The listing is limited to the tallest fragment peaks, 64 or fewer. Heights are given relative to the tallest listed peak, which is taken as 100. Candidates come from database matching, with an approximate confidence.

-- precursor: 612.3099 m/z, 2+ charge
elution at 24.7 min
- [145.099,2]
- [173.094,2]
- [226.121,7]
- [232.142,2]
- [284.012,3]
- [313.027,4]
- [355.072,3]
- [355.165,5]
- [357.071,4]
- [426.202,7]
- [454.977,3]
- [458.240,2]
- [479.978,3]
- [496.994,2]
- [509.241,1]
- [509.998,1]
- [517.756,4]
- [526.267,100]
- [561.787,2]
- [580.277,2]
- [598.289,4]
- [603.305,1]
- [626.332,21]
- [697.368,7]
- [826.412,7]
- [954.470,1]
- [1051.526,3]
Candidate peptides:
1. TAPQEAPAPEGR (confidence 0.99)
Mods: none
Molecular formula: C51H82N16O19
Monoisotopic mass: 1222.5942 Da
Mass error: +9.0 ppm
Explained intensity: 90%
Organism: Homo sapiens
Stretches of unproven order: P7-A8, P9-E10, G11-R12
Peak labels:
- [145.099,2] a2+
- [173.094,2] b2+
- [226.121,7] int. PQ
- [232.142,2] y2+
- [284.012,3] none
- [313.027,4] none
- [355.072,3] none
- [355.165,5] int. PQE
- [357.071,4] none
- [426.202,7] int. APQE
- [454.977,3] none
- [458.240,2] y4+
- [479.978,3] none
- [496.994,2] none
- [509.241,1] b5-H2O+
- [509.998,1] none
- [517.756,4] y10-NH3++
- [526.267,100] y10++
- [561.787,2] y11++
- [580.277,2] b6-H2O+
- [598.289,4] b6+
- [603.305,1] prec-H2O++
- [626.332,21] y6+
- [697.368,7] y7+
- [826.412,7] y8+
- [954.470,1] y9+
- [1051.526,3] y10+

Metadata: The sample material stems from Homo sapiens. Fragmentation by HCD.